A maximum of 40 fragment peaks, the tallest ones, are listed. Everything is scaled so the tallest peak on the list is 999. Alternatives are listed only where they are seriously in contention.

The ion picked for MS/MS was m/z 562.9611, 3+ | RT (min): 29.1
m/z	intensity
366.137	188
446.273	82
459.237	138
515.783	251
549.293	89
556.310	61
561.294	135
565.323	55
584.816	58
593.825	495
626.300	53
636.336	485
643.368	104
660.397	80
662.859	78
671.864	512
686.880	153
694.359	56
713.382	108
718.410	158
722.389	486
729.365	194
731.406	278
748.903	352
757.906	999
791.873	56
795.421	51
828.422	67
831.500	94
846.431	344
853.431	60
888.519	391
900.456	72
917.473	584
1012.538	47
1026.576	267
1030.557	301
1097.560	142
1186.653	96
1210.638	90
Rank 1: EGQSVGVIADGIDKNGK - 99%
PTMs: none
Matched intensity: 41%
Bond coverage: 10 of 16
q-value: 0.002
Neutral mass: 1685.861 Da
Labelled peaks: 446.273 y4; 459.237 y9++; 515.783 y10++; 556.310 y11-H2O++; 561.294 y5; 565.323 y11++; 584.816 y12-H2O++; 593.825 y12++; 643.368 y13++; 686.880 y14++; 713.382 y7-H2O; 731.406 y7; 828.422 y8-H2O; 846.431 y8; 900.456 y9-NH3; 917.473 y9; 1012.538 y10-H2O; 1030.557 y10; 1186.653 y12

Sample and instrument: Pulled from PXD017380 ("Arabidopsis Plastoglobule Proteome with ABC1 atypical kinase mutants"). This one is from Arabidopsis thaliana. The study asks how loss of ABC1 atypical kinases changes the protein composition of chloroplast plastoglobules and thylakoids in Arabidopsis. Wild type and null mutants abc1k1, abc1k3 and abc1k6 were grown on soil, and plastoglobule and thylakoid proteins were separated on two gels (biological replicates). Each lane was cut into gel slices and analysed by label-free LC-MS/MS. Sample details: strain: Col-0; time: 2.5 weeks growth; medium: soil, 16 hour photoperiod. Digest: trypsin. Acquisition was done on Q Exactive.